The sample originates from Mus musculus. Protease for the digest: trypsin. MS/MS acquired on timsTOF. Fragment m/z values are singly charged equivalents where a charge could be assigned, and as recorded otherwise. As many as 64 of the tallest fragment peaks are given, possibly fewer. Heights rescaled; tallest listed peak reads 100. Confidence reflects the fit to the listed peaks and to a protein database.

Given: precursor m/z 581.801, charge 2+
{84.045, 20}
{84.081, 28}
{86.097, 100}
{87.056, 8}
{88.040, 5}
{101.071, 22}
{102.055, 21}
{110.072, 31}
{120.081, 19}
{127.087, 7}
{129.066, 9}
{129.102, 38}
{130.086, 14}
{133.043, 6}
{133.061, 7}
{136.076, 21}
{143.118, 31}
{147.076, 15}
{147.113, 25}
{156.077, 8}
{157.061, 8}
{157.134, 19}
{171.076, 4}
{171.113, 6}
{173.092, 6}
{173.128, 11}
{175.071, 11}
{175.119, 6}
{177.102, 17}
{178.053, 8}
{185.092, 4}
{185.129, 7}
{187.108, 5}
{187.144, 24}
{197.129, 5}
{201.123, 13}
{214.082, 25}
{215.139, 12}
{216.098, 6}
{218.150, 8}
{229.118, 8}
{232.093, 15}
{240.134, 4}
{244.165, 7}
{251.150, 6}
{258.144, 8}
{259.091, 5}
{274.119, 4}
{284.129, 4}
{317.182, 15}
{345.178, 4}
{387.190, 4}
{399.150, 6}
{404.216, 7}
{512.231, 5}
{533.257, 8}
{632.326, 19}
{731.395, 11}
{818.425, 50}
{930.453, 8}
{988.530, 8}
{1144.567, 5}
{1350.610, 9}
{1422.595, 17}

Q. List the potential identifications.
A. SSGISVVEQEK (firm, 99%)

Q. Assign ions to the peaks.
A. 86.097 Imm-L/I; 818.425 y7; 129.102 y1-H2O; 84.081 Imm-K-NH3; 214.082 b3-H2O; 147.113 y1; 101.071 Imm-Q; 102.055 Imm-E; 84.045 Imm-E-H2O; 632.326 y5; 232.093 b3; 317.182 a4; 147.076 a2; 130.086 y1-NH3; 731.395 y6; 175.071 b2; 157.061 b2-H2O; 533.257 y4; 258.144 y2-H2O; 988.530 y9; 404.216 y3; 387.190 y3-NH3; 345.178 b4

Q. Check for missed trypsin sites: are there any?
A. There are none.

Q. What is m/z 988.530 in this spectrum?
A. Identity of m/z 988.530: y9 - the last 9 residues (GISVVEQEK), charge 1+.

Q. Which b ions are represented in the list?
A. b2, b3 and b4.